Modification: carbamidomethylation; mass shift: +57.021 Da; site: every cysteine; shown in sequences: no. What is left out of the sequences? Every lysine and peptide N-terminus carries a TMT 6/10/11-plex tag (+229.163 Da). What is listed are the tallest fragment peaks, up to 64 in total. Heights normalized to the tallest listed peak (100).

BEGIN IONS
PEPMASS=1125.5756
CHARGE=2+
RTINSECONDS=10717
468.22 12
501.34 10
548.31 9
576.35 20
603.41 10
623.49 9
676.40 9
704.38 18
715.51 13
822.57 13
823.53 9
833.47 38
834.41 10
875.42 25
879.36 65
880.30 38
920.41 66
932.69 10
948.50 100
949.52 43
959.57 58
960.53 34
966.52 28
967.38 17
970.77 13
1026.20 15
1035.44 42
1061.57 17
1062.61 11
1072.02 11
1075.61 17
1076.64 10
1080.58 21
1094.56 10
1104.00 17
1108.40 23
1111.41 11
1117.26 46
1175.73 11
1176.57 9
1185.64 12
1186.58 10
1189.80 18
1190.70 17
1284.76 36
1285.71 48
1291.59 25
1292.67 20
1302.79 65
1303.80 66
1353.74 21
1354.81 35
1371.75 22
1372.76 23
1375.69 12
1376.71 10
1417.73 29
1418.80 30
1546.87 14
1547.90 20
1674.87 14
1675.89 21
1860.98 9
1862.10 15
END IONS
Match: CSVQEDINSLCLTVVQR (99%)
Formula: C90[13C]4H161N26[15N]O32S2; Precursor error: +0.9 ppm; Bonds covered: 10 of 16; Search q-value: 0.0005; Species: Rattus norvegicus; Measured neutral mass: 2249.137 Da; Cleavage: one end was not made by the enzyme; Order not shown by the fragments: S2-V3, S9-L10, L12-T13, V14-R17
Identified fragments: y4 = 501.34 | a3 = 548.31 | b3 = 576.35 | a4 = 676.40 | b4 = 704.38 | y6 = 715.51 | b5 = 833.47 | b5 M+1 = 834.41 | y7 = 875.42 | b6 = 948.50 | b6 M+1 = 949.52 | b7 = 1061.57 | b7 M+1 = 1062.61 | y9 = 1075.61 | y9 M+1 = 1076.64 | b8 = 1175.73 | b8 M+1 = 1176.57 | y10 = 1189.80 | y10 M+1 = 1190.70 | y11-NH3 = 1285.71 | y11 = 1302.79 | y11 M+1 = 1303.80 | b10 = 1375.69 | b10 M+1 = 1376.71 | y12 = 1417.73 | y12 M+1 = 1418.80 | y13 = 1546.87 | y14 = 1674.87 | y16 = 1860.98

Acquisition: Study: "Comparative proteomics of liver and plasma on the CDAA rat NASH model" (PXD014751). Sample organism: Rattus norvegicus. Experimental condition: strain: Han Wistar (RjHan:WI); time: 12 weeks on diet; diet: CDAA and CSAA animals mixed in one TMT plex. Peptides were generated by digestion with trypsin. Measured on Orbitrap Fusion Lumos (CID). Low-resolution MS/MS; allow 0.5 m/z on fragment masses.